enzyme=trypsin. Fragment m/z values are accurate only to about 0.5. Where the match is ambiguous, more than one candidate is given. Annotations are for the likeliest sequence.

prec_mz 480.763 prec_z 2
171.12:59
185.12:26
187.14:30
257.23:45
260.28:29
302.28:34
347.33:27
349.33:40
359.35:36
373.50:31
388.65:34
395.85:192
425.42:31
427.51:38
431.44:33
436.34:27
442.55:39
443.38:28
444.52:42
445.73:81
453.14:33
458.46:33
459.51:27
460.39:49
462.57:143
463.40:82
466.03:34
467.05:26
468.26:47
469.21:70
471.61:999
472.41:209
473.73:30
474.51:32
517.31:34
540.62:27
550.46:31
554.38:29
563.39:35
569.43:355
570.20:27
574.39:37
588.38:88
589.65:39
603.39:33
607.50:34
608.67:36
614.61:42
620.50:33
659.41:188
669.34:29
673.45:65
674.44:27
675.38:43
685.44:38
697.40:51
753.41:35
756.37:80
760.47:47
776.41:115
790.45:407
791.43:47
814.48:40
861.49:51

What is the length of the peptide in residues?
It contains 9 residues.

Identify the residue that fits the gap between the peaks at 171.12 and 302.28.
Taking the difference yields 131.16, in agreement with methionine (M), residue mass 131.04.

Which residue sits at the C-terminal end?
K = lysine.

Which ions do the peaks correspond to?
y3 +AEK (347.33), y4 +L (460.39), y5 +Q (588.38), y6 +A (659.41), y7 +M (790.45), y7(2+) (395.85), y8 +A (861.49), b2 +VA (171.12), b3 +M (302.28), b7 (685.44), b8 +E (814.48), p-H2O(2+) (471.61), y7+i (791.43)

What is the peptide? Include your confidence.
{"VAMAQLAEK": "99%"}

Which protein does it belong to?
Vacuolar protein sorting-associated protein 13A (A0A8W8NVU0), residues 1197 to 1205 (not unique: other genes encoding it, 3).

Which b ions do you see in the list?
b2, b3, b7 and b8.